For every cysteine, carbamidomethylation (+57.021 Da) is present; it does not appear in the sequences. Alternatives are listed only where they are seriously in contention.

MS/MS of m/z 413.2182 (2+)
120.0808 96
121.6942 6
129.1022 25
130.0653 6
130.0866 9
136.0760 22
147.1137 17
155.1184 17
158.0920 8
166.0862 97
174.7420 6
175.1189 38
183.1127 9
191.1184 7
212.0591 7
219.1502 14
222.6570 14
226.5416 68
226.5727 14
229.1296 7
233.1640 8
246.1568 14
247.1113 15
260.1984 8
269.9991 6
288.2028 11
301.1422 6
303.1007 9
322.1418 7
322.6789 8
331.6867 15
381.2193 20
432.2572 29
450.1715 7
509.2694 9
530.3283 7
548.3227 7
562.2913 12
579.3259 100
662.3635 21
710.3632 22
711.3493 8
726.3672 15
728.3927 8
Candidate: VM(+15.99)FSVAR
Match confidence: 99%
PTMs: oxidation on M2; Elemental formula: C36H60N10O10S; Monoisotopic mass: 824.4215 Da; Bond coverage: 5 of 6
Labelled peaks: 120.0808 (imm(F)), 158.0920 (y1-NH3+), 175.1189 (y1+), 183.1127 (b2-CH4SO+), 229.1296 (y2-NH3+), 246.1568 (y2+), 247.1113 (b2+), 381.2193 (p-CH4SO++), 432.2572 (y4+), 579.3259 (y5+), 662.3635 (y6-CH4SO+), 726.3672 (y6+)

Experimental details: The sample is from Fomitopsis pinicola. The digesting enzyme was trypsin. Instrument: Orbitrap Exploris 480.